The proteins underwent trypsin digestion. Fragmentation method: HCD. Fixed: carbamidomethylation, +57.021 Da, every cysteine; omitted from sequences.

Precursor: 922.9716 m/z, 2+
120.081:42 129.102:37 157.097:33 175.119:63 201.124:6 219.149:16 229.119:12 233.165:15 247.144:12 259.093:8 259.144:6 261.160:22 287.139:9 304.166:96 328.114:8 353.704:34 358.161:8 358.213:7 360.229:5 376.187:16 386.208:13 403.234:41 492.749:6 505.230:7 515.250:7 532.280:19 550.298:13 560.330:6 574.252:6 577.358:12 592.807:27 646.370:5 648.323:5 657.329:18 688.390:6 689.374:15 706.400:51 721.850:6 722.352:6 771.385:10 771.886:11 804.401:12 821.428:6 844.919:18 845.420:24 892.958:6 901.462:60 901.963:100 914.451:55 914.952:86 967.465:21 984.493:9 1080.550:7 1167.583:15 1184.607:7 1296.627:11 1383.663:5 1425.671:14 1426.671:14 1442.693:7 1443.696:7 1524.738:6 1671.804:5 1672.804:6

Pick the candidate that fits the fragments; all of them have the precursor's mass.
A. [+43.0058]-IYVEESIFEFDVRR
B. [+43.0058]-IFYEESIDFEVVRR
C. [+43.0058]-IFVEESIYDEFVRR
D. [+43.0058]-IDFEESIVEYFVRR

C ([+43.0058]-IFVEESIYDEFVRR). Ion types: b and y; matched: 5 for A, 5 for B, 17 for C and 4 for D.

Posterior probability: 99%
Annotated peaks: 120.081 (imm F), 129.102 (a1), 157.097 (b1), 175.119 (y1), 201.124 (SI internal), 219.149 (FV-CO internal), 229.119 (VE internal), 247.144 (FV internal), 259.093 (EE internal), 304.166 (b2), 358.161 (VEE internal), 376.187 (FVE internal), 403.234 (b3), 492.749 (y7++), 505.230 (FVEE internal), 532.280 (b4), 560.330 (y4-NH3), 577.358 (y4), 592.807 (y9++), 648.323 (y10-H2O++), 657.329 (y10++), 688.390 (y5-H2O), 689.374 (y5-NH3), 706.400 (y5), 721.850 (y11++), 722.352 (y11++ isotope), 771.385 (y12++), 771.886 (y12++ isotope), 804.401 (y6-NH3), 821.428 (y6), 844.919 (y13++), 845.420 (y13++ isotope), 914.451 (precursor-NH3++), 914.952 (precursor-NH3++ isotope), 967.465 (y7-NH3), 984.493 (y7), 1080.550 (y8-NH3), 1167.583 (y9-NH3), 1184.607 (y9), 1296.627 (y10-NH3), 1425.671 (y11-NH3), 1426.671 (y11-NH3 isotope), 1442.693 (y11), 1443.696 (y11 isotope), 1524.738 (y12-NH3), 1671.804 (y13-NH3), 1672.804 (y13-NH3 isotope)